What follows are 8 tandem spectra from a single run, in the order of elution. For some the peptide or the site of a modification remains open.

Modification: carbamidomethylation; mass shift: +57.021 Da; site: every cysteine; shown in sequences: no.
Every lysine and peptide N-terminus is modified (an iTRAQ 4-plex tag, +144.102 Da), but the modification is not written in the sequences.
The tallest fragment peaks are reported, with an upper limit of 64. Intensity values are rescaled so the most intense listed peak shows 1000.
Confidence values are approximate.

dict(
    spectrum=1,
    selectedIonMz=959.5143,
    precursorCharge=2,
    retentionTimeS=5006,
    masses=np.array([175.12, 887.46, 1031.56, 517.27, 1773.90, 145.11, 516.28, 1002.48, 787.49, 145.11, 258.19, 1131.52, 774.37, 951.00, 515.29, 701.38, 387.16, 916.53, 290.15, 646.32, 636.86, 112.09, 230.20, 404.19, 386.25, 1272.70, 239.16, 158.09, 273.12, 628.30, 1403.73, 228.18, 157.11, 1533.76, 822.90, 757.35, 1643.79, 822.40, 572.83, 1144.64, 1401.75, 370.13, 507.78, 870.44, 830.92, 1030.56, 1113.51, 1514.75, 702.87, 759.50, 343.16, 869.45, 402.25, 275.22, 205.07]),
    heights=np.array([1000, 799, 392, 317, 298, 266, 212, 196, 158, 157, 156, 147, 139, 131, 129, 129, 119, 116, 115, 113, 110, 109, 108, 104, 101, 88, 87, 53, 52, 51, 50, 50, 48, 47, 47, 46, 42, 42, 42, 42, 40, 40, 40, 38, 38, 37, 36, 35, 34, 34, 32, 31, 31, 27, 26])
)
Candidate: LQEKEDLQELNDR (confidence 0.99)
Mods: only the fixed ones | Formula: C75[13C]6H136N22[15N]2O29 | Protein's organism: Mus musculus | Observed mass: 1917.014 Da
Identified fragments:
- 112.09: immonium R-NH3
- 145.11: cleaved tag
- 157.11: y1-H2O
- 158.09: y1-NH3
- 175.12: y1
- 230.20: a1
- 258.19: b1
- 273.12: y2-NH3
- 290.15: y2
- 343.16: int(LND)
- 386.25: b2
- 387.16: y3-NH3
- 402.25: int(EK)
- 404.19: y3
- 507.78: b6-NH3²⁺
- 515.29: b3
- 516.28: b6²⁺
- 517.27: y4
- 572.83: b7²⁺
- 628.30: y5-H2O
- 636.86: b8²⁺
- 646.32: y5
- 701.38: b9²⁺
- 757.35: y6-NH3
- 759.50: a4
- 774.37: y6
- 787.49: b4
- 822.40: y12-NH3²⁺
- 822.90: y12-NH3²⁺ iso1
- 830.92: y12²⁺
- 869.45: y7-H2O
- 870.44: y7-NH3
- 887.46: y7
- 916.53: b5
- 951.00: parent-NH3²⁺
- 1002.48: y8
- 1031.56: b6
- 1113.51: y9-H2O
- 1131.52: y9
- 1144.64: b7
- 1272.70: b8
- 1401.75: b9
- 1403.73: y10
- 1514.75: y11-H2O
- 1643.79: y12-NH3

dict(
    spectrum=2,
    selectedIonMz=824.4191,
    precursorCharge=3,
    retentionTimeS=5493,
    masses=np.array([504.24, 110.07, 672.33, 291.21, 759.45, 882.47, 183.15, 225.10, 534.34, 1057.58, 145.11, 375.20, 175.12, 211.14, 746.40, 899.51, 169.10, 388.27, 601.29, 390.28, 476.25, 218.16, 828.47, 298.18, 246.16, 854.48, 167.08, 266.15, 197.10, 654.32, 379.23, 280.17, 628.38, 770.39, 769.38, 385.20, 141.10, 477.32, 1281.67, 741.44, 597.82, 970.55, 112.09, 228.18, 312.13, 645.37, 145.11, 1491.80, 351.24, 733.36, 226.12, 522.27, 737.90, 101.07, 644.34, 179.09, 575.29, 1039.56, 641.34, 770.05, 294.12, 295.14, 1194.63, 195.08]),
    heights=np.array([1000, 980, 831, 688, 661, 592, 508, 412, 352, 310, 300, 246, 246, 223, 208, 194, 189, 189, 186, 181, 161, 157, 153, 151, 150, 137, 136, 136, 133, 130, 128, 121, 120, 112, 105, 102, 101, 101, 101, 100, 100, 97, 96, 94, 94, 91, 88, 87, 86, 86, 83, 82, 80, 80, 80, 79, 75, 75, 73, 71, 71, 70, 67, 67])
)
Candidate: TEEPAPIPISHSAAS(ph)PQGSVK (confidence 0.99)
Mods: phosphorylation on S15 | Formula: C99[13C]6H172N27[15N]2O37P | Observed mass: 2470.235 Da
Identified fragments:
- 101.07: immonium Q
- 110.07: immonium H
- 141.10: int(PA-CO)
- 145.11: cleaved tag
- 169.10: int(PA)
- 183.15: int(PI-CO)
- 197.10: int(SH-CO)
- 211.14: int(PI)
- 218.16: a1
- 225.10: int(SH)
- 226.12: int(PQ)
- 246.16: b1
- 266.15: int(PAP)
- 280.17: int(PIS-H2O)
- 291.21: y1
- 294.12: int(SHS-H2O)
- 298.18: int(PIS)
- 312.13: int(SHS)
- 375.20: b2
- 379.23: int(PAPI)
- 390.28: y2
- 476.25: a3
- 477.32: y3
- 504.24: b3
- 522.27: int(PISHS)
- 534.34: y4
- 597.82: y11-H3PO4²⁺
- 601.29: b4
- 641.34: y12-H3PO4²⁺
- 644.34: a5
- 645.37: y5-NH3
- 654.32: b5-H2O
- 672.33: b5
- 741.44: y6-H2O
- 746.40: y14-H3PO4²⁺
- 759.45: y6
- 769.38: b6
- 828.47: y7-H3PO4
- 854.48: a7
- 882.47: b7
- 899.51: y8-H3PO4
- 970.55: y9-H3PO4
- 1057.58: y10-H3PO4
- 1194.63: y11-H3PO4
- 1281.67: y12-H3PO4
- 1491.80: y14-H3PO4

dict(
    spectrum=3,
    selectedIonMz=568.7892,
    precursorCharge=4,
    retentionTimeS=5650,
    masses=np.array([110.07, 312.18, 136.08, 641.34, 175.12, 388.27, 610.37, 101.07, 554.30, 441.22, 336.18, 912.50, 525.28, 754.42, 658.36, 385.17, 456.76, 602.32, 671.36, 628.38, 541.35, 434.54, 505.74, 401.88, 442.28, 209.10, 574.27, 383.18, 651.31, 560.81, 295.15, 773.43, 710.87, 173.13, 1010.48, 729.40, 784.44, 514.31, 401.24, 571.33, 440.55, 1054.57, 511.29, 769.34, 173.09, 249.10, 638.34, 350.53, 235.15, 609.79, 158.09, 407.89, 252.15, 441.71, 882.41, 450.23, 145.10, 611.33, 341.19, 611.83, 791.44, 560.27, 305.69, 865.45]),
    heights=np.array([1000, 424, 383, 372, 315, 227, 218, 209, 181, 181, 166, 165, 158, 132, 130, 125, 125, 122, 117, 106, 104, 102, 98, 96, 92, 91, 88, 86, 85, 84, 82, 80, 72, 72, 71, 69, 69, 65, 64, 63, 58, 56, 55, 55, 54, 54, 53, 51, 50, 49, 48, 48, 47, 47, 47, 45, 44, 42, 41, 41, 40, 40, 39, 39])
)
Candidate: RVS(ph)SDLQHATAQLSLEHR (confidence 0.90) or RVSS(ph)DLQHATAQLSLEHR (confidence 0.05)
Too few site-determining ions to place the modification firmly.
Mods: phosphorylation on S3 | Formula: C89[13C]3H155N31[15N]O33P | Protein's organism: Mus musculus | Observed mass: 2271.128 Da
Identified fragments (top candidate):
- 101.07: immonium Q
- 110.07: immonium H
- 145.10: int(AT-CO)
- 158.09: y1-NH3
- 173.09: int(AT)
- 175.12: y1
- 209.10: int(HA)
- 235.15: b3-H3PO4²⁺
- 252.15: y6³⁺
- 295.15: y2-NH3
- 312.18: y2
- 336.18: b5-H3PO4²⁺
- 383.18: b8³⁺
- 385.17: b5²⁺
- 440.55: b10³⁺
- 441.22: y3
- 441.71: b6²⁺
- 456.76: b7-H3PO4²⁺
- 505.74: b7²⁺
- 525.28: b8-H3PO4²⁺
- 554.30: y4
- 560.81: b9-H3PO4²⁺
- 574.27: b8²⁺
- 609.79: b9²⁺
- 641.34: y5
- 651.31: b10-H2O²⁺
- 671.36: b5-H3PO4
- 710.87: b12-H3PO4²⁺
- 754.42: y6
- 769.34: b5
- 784.44: b6-H3PO4
- 865.45: y7-NH3
- 912.50: b7-H3PO4
- 1010.48: b7
- 1054.57: y9

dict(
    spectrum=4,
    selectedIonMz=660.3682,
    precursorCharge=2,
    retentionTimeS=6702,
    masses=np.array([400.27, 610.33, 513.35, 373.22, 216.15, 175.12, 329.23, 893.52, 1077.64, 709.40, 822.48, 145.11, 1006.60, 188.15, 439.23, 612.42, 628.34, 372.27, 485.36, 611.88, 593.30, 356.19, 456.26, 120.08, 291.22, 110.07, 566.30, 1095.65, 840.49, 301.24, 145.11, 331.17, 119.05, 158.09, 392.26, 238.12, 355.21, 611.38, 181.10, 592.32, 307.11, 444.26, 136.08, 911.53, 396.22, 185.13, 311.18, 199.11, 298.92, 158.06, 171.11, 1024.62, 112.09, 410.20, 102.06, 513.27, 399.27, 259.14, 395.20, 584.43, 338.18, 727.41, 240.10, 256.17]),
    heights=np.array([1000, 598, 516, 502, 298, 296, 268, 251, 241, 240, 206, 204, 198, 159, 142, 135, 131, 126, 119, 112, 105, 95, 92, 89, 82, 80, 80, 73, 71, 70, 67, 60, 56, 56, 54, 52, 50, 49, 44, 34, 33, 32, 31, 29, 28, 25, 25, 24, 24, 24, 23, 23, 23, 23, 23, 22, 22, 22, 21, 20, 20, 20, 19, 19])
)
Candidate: ALALVPGT(ph)PTR (confidence 0.99)
Mods: phosphorylation on T8 | Formula: C53[13C]3H99N15[15N]O18P | Protein's organism: Mus musculus | Observed mass: 1318.722 Da
Identified fragments:
- 112.09: immonium R-NH3
- 145.11: cleaved tag
- 158.09: y1-NH3
- 171.11: int(PT-CO)
- 175.12: y1
- 181.10: int(PT-H2O)
- 185.13: int(LA)
- 188.15: a1
- 199.11: int(PT)
- 216.15: b1
- 259.14: y2-NH3
- 301.24: a2
- 329.23: b2
- 355.21: y3-H2O
- 356.19: y3-NH3
- 372.27: a3
- 373.22: y3
- 400.27: b3
- 456.26: y4-H3PO4
- 485.36: a4
- 513.27: y5-H3PO4
- 513.35: b4
- 584.43: a5
- 610.33: y6-H3PO4
- 611.38: parent-H3PO4²⁺
- 612.42: b5
- 709.40: y7-H3PO4
- 822.48: y8-H3PO4
- 893.52: y9-H3PO4
- 1006.60: y10-H3PO4

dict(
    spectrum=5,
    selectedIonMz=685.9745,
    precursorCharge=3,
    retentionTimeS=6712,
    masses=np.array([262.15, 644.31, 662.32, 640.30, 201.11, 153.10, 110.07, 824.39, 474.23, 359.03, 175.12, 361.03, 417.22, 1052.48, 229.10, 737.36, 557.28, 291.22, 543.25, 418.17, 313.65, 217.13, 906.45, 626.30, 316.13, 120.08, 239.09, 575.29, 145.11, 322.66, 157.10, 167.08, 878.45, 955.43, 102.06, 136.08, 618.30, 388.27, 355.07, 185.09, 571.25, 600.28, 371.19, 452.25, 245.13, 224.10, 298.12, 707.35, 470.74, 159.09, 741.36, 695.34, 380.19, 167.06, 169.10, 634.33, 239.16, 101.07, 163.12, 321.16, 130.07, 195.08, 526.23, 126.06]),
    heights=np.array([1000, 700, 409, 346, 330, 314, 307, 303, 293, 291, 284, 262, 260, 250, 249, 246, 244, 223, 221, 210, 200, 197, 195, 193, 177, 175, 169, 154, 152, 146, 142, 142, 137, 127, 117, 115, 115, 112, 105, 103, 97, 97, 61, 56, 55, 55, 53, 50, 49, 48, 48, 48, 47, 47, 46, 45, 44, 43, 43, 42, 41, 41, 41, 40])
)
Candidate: GSQGTSPFPMSPPS(ph)PDSR (confidence 0.99)
Mods: phosphorylation on S14 | Formula: C81[13C]3H131N23[15N]O32PS | Protein's organism: Mus musculus | Observed mass: 2054.902 Da
Identified fragments:
- 101.07: immonium Q
- 120.08: immonium F
- 145.11: cleaved tag
- 157.10: int(SP-CO)
- 167.08: int(SP-H2O)
- 175.12: y1
- 185.09: int(SP)
- 201.11: int(PM-CO)
- 229.10: int(PM)
- 245.13: y2-NH3
- 262.15: y2
- 298.12: int(PMS-H2O)
- 316.13: int(PMS)
- 417.22: b3
- 418.17: y7²⁺
- 543.25: y5-H3PO4
- 557.28: b5-H2O
- 575.29: b5
- 600.28: y11-H3PO4²⁺
- 634.33: a6
- 640.30: y6-H3PO4
- 644.31: b6-H2O
- 662.32: b6
- 737.36: y7-H3PO4
- 741.36: b7-H2O
- 824.39: y8-H3PO4
- 878.45: a8
- 906.45: b8
- 955.43: y9-H3PO4
- 1052.48: y10-H3PO4

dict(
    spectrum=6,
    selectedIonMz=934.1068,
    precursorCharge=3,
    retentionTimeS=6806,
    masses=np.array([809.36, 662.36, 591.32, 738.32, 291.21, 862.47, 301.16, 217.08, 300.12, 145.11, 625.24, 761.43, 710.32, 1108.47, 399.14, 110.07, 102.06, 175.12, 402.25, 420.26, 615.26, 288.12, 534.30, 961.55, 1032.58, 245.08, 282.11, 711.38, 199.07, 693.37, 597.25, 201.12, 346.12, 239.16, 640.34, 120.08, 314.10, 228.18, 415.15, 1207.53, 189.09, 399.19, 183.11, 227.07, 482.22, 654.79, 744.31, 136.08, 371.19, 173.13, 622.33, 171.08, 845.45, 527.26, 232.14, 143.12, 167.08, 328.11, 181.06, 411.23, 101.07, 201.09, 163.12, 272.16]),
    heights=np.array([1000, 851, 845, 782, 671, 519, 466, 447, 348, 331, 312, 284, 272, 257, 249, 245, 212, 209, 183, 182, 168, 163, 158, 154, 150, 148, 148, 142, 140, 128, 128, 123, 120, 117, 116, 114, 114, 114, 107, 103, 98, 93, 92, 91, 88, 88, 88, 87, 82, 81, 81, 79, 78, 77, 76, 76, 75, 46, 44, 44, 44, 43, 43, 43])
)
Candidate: SS(ph)PEIAPSDVTDESEAVTVAGNEK (confidence 0.98)
Mods: phosphorylation on S2 | Formula: C108[13C]6H187N28[15N]2O49P | Protein's organism: Mus musculus | Observed mass: 2799.299 Da
Identified fragments:
- 102.06: immonium E
- 145.11: cleaved tag
- 173.13: int(VT-CO)
- 183.11: int(VT-H2O)
- 189.09: int(TD-CO)
- 199.07: int(TD-H2O)
- 201.09: int(EA)
- 201.12: int(VT)
- 217.08: int(TD)
- 227.07: int(DE-H2O)
- 232.14: b1
- 245.08: int(DE)
- 272.16: int(AVT)
- 282.11: int(PSD-H2O)
- 288.12: int(SEA)
- 291.21: y1
- 300.12: int(PSD)
- 301.16: b2-H3PO4
- 328.11: int(TDE-H2O)
- 346.12: int(TDE)
- 399.14: b2
- 399.19: int(PSDV)
- 402.25: y2-H2O
- 411.23: int(PEIA)
- 420.26: y2
- 527.26: b4-H3PO4
- 534.30: y3
- 591.32: y4
- 615.26: int(PSDVTD)
- 625.24: b4
- 640.34: b5-H3PO4
- 662.36: y5
- 710.32: a5
- 711.38: b6-H3PO4
- 738.32: b5
- 761.43: y6
- 809.36: b6
- 845.45: y7-NH3
- 862.47: y7
- 961.55: y8
- 1032.58: y9
- 1108.47: b9
- 1207.53: b10

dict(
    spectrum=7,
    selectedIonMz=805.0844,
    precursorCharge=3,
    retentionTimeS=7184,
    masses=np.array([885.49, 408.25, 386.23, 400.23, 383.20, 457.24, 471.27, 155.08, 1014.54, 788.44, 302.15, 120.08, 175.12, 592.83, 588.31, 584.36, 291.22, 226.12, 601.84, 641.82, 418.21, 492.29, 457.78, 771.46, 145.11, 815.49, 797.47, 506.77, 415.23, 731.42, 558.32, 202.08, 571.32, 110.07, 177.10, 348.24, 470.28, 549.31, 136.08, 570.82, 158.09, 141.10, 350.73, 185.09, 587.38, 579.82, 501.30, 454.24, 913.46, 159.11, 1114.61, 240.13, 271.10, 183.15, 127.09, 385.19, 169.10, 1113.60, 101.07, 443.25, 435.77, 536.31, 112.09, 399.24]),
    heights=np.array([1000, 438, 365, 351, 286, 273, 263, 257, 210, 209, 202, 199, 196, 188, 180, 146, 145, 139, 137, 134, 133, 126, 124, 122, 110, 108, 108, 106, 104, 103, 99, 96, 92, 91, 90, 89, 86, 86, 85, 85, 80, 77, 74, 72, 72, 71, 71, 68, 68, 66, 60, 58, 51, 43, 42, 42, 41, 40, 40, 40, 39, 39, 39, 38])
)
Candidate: KTS(ph)LDVSNSVEPGFLAPGAR (confidence 0.70) or KT(ph)SLDVSNSVEPGFLAPGAR (confidence 0.25)
Too few site-determining ions to place the modification firmly.
Protein's organism: Mus musculus | Observed mass: 2412.231 Da
Identified fragments (top candidate):
- 112.09: immonium R-NH3
- 120.08: immonium F
- 127.09: int(PG-CO)
- 141.10: int(AP-CO)
- 145.11: cleaved tag
- 155.08: int(PG)
- 158.09: y1-NH3
- 169.10: int(AP)
- 175.12: y1
- 202.08: int(SN)
- 226.12: int(APG)
- 302.15: int(PGF)
- 350.73: b4-H3PO4²⁺
- 383.20: y4-NH3
- 400.23: y4
- 408.25: b5-H3PO4²⁺
- 415.23: int(PGFL)
- 443.25: y9²⁺
- 454.24: y5-NH3
- 457.24: b5²⁺
- 457.78: b6-H3PO4²⁺
- 471.27: y5
- 501.30: b7-H3PO4²⁺
- 506.77: b6²⁺
- 558.32: b8-H3PO4²⁺
- 584.36: y6
- 587.38: b3-H3PO4
- 601.84: b9-H3PO4²⁺
- 641.82: b9-H2O²⁺
- 731.42: y7
- 788.44: y8
- 815.49: b5-H3PO4
- 885.49: y9
- 913.46: b5
- 1014.54: y10
- 1113.60: y11

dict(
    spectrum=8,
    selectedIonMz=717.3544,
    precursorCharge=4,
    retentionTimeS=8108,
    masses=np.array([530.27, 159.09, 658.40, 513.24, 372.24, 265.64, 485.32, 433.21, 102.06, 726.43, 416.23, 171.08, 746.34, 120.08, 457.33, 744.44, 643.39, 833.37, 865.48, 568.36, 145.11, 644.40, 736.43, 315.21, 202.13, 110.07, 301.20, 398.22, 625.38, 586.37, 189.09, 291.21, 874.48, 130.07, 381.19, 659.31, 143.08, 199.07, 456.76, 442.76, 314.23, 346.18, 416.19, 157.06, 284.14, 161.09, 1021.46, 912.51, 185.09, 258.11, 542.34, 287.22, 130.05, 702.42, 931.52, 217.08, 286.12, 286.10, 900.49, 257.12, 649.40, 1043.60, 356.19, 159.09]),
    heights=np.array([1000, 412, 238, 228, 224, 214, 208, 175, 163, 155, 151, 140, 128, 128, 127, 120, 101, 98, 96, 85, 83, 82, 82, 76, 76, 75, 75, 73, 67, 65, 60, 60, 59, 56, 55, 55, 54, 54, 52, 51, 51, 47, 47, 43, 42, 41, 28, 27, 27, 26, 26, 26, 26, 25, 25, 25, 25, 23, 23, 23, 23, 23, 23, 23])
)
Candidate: GLGLTGTWLKSS(ph)FESTSSEPSGRN (confidence 0.60) or GLGLTGTWLKS(ph)SFESTSSEPSGRN (confidence 0.35)
Too few site-determining ions to place the modification firmly.
Protein's organism: Mus musculus | Observed mass: 2865.388 Da
Identified fragments (top candidate):
- 102.06: immonium E
- 120.08: immonium F
- 145.11: cleaved tag
- 159.09: immonium W
- 161.09: int(ST-CO)
- 171.08: int(ST-H2O)
- 185.09: int(PS)
- 189.09: int(ST)
- 199.07: int(ES-H2O)
- 202.13: b1
- 217.08: int(ES)
- 257.12: y5-NH3²⁺
- 265.64: y5²⁺
- 287.22: a2
- 315.21: b2
- 346.18: y3
- 372.24: b3
- 398.22: int(PSGR)
- 416.19: y4-NH3
- 433.21: y4
- 457.33: a4
- 485.32: b4
- 513.24: y5-NH3
- 530.27: y5
- 568.36: b5-H2O
- 586.37: b5
- 625.38: b6-H2O
- 643.39: b6
- 649.40: b10-H2O²⁺
- 658.40: b10²⁺
- 659.31: y6
- 726.43: b7-H2O
- 736.43: b12-H3PO4²⁺
- 744.44: b7
- 746.34: y7
- 833.37: y8
- 874.48: b14-H3PO4²⁺
- 912.51: b8-H2O
- 1021.46: y10
- 1043.60: b9

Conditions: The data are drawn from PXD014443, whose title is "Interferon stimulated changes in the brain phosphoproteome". organism=Mus musculus. Experimental condition: material: primary astrocytes; extract: singly phosphorylated peptides; fraction: 2. Proteins were digested with trypsin. The peptides were measured on Q Exactive.